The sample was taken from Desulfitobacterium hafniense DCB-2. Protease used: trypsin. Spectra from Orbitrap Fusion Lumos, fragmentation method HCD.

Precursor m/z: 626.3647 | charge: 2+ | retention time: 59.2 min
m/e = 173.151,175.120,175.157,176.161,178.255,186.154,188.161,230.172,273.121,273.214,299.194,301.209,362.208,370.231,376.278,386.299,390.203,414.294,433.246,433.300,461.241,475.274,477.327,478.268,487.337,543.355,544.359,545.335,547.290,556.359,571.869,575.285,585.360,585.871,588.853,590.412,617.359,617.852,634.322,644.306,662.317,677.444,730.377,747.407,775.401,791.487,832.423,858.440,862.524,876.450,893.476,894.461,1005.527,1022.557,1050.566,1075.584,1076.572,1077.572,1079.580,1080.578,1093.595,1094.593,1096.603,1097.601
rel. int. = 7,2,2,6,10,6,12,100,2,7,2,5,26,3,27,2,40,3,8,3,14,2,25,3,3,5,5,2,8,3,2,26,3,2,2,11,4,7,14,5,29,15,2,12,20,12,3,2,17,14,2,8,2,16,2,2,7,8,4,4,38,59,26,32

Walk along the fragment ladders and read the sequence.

With m/z 626.3647 and charge 2+, the precursor has a neutral mass of 1250.715 Da.

Starting from water plus a proton (19.018), the y series reads from the C-terminus:
y1 376.278: +357.260 = K(+229.16)
y2 477.327: +101.049 = T
y3 590.412: +113.085 = L/I
y4 677.444: +87.032 = S
y5 791.487: +114.043 = N
y6 862.524: +71.037 = A
From the last y ion to the whole peptide (MH+): 389.20 = C(+57.02) with the terminal +229.16

The b series is read from the N-terminus and starts from a proton (1.007):
b1 390.203: +389.196 = C(+57.02) with the terminal +229.16
b2 461.241: +71.038 = A
b3 575.285: +114.044 = N
b4 662.317: +87.032 = S
b5 775.401: +113.084 = L/I
b6 876.450: +101.049 = T
Remainder from the last b ion to MH+ minus water: 357.26 = K(+229.16)

The spectrum is assigned to [+229.1629]-C[+57.0215]ANSLTK[+229.1629], calculated mass 1250.706 Da. Note that the steps do not separate L from I.

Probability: 99%
Fragment matches:
cleaved tag	230.17
b1	390.20
b4	662.32
y1	376.28
a1	362.21
b3	575.29
y2	477.33
b5	775.40
y6	862.52
y4	677.44
b2	461.24
b6	876.45
a4	634.32
y5	791.49
a5	747.41
y3	590.41
a2	433.25
a3	547.29
precursor-NH3^2	617.85
b4-H2O	644.31
precursor-H2O^2	617.36
b6-H2O	858.44
int(ANS)	273.12